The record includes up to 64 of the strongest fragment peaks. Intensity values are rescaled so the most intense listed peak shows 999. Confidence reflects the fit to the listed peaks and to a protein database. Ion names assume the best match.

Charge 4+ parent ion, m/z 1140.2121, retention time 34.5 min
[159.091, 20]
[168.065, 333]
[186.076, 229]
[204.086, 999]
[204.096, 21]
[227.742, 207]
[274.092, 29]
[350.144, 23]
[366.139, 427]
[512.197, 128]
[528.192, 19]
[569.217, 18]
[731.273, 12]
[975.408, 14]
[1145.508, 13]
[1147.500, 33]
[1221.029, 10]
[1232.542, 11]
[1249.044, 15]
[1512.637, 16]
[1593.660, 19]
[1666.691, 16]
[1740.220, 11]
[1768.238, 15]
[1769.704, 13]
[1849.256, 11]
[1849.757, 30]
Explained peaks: nothing assigned
Best match: unknown

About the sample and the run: Proteins were digested with trypsin. The fragmentation method was HCD.